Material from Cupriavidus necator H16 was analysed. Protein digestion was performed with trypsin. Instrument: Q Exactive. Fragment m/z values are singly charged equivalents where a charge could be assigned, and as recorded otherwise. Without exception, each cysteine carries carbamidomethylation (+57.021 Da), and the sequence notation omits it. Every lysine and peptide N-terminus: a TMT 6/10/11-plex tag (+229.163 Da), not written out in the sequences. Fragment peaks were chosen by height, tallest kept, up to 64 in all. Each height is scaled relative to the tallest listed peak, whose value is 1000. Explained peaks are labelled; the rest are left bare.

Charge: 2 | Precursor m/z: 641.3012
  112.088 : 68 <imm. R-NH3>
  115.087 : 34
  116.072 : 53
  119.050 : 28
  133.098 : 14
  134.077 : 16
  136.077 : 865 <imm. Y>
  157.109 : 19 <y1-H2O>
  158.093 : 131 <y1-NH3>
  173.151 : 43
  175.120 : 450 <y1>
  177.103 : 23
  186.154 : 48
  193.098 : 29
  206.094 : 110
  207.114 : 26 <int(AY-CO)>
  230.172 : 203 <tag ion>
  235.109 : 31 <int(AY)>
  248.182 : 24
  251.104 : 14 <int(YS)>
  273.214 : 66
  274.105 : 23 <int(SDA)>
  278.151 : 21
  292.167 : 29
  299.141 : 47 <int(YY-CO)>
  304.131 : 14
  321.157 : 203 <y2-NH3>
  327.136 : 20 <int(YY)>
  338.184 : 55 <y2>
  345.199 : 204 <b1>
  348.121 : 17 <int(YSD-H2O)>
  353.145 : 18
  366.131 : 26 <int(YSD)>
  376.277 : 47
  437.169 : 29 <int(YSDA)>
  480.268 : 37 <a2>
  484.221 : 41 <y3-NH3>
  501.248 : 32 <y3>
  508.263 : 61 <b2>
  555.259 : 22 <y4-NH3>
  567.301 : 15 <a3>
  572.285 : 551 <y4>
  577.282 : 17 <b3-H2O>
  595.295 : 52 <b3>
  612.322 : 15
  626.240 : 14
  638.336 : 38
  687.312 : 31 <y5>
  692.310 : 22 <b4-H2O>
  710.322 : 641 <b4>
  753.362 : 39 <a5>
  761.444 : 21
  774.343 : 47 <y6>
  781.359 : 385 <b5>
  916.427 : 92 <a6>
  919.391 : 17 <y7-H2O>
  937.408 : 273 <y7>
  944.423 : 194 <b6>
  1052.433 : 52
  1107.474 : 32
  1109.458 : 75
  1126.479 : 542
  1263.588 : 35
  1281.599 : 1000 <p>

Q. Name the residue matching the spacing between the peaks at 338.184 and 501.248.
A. Spacing 163.064 -> tyrosine (Y), residue mass 163.063.

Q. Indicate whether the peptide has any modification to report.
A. Modifications to report: none.

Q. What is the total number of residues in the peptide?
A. 8 residues in total.

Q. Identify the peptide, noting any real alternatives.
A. DYSDAYYR
Confidence: 0.99

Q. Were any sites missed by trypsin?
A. No site was missed.

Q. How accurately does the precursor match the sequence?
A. From the calculated m/z, 641.3011, an error of +0.2 ppm follows.